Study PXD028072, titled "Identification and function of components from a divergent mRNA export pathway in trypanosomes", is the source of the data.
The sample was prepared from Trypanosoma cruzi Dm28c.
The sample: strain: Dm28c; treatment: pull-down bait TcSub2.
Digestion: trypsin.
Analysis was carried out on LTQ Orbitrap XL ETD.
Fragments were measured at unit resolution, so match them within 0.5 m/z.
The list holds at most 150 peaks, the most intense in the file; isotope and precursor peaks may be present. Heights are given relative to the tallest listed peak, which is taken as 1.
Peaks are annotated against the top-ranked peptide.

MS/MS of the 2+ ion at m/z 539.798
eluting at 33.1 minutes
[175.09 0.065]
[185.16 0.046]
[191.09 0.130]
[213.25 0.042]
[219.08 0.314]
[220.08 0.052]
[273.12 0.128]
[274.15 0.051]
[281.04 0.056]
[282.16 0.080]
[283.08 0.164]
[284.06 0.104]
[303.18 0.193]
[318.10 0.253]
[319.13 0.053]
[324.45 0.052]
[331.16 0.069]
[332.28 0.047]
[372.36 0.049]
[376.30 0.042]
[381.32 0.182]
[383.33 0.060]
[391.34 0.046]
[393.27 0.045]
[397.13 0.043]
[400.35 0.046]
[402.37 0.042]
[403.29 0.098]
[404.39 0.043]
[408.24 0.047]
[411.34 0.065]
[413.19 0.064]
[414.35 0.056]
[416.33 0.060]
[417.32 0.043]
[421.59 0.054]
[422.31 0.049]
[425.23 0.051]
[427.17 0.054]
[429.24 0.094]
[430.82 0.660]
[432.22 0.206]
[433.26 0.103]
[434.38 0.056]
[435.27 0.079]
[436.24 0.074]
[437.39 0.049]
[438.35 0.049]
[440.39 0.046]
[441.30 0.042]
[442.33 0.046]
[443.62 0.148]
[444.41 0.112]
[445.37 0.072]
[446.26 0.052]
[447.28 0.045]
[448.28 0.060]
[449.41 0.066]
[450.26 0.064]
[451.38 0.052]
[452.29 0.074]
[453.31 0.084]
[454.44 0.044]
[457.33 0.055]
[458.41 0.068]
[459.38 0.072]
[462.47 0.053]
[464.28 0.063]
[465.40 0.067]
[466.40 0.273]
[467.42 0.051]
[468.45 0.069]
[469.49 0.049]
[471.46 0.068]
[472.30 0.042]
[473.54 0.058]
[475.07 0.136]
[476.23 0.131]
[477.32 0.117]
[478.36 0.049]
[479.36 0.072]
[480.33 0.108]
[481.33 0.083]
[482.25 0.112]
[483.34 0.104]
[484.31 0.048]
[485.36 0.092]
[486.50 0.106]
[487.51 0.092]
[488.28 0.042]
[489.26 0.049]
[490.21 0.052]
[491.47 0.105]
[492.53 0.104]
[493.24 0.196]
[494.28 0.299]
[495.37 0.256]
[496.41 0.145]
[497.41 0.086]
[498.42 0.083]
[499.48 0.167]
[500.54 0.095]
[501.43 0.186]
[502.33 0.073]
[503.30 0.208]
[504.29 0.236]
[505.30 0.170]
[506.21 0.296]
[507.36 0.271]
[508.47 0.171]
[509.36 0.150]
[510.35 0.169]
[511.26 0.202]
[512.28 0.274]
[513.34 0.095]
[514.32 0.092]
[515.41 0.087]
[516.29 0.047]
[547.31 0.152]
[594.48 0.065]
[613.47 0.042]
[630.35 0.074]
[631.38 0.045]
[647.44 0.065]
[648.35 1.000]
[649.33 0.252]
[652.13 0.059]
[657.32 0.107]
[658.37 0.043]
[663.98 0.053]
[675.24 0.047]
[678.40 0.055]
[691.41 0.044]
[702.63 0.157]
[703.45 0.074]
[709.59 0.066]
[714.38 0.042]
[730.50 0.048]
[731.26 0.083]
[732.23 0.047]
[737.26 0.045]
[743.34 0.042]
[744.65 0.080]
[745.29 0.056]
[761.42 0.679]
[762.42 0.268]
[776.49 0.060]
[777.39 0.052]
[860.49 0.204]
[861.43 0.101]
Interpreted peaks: {"175.09": "y1+ +R", "303.18": "y2+ +K", "432.22": "y3+ +E", "547.31": "y4+ +D", "648.35": "y5+ +T", "761.42": "y6+ +I", "381.32": "y6++", "860.49": "y7+ +V", "430.82": "y7++", "466.40": "y8++ +A", "219.08": "b2+ +FA", "318.10": "b3+ +V", "743.34": "y6-H2O+", "413.19": "b4-H2O+", "191.09": "a2+", "649.33": "y5+ isotope", "762.42": "y6+ isotope", "861.43": "y7+ isotope"}
Best hit: FAVITDEKR [secure]
Modifications: none
Formula: C48H79N13O15
Theoretical neutral mass: 1077.5819 Da
Bonds covered: 8 of 8
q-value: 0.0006
Precursor neutral mass: 1077.581 Da
Order not fixed by the main ion series: none